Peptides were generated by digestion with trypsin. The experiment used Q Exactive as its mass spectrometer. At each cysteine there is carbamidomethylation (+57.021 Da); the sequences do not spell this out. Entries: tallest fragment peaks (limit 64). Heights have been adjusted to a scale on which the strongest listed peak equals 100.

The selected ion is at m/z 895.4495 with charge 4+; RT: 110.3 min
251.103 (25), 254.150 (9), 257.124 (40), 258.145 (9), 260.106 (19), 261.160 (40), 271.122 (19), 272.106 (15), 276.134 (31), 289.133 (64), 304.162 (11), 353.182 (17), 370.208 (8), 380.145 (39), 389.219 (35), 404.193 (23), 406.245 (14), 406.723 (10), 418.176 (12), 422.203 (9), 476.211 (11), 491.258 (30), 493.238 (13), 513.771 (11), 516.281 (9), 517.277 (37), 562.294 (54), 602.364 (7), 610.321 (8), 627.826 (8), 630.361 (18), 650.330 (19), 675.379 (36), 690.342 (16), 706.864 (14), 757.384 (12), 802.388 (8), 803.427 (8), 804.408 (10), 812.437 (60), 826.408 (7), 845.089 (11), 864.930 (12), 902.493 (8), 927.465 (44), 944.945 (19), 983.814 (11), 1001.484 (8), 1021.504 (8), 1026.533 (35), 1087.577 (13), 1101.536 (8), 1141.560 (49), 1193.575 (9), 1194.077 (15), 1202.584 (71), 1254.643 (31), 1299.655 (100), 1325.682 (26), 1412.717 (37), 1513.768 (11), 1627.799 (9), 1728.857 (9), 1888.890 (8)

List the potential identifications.
IFQQLSAVCKPGTFLCTNTSALDVDHLASQTR (near certain)

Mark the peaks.
- 1202.584: y22++
- 289.133: int. CK
- 812.437: y7
- 562.294: y5
- 1141.560: y10
- 927.465: y8
- 261.160: b2
- 257.124: int. QQ
- 517.277: b4
- 1412.717: y13
- 675.379: y6
- 1026.533: y9
- 389.219: b3
- 276.134: int. FQ
- 1254.643: y11
- 491.258: y4
- 1325.682: y12
- 404.193: int. FQQ
- 260.106: int. VC
- 944.945: y17++
- 630.361: b5
- 1194.077: y22-NH3++
- 706.864: y13++
- 757.384: y14++
- 418.176: int. SAVC
- 864.930: y16++
- 983.814: y27+++
- 1513.768: y14
- 513.771: y9++
- 406.723: y7++
- 1728.857: y16
- 258.145: int. SAV
- 1193.575: y22-H2O++
- 1627.799: y15
- 516.281: int. PGTFL
- 1021.504: y28+++
- 627.826: y11++
- 1888.890: y17
- 370.208: int. QQL
- 1001.484: y18++
- 602.364: a5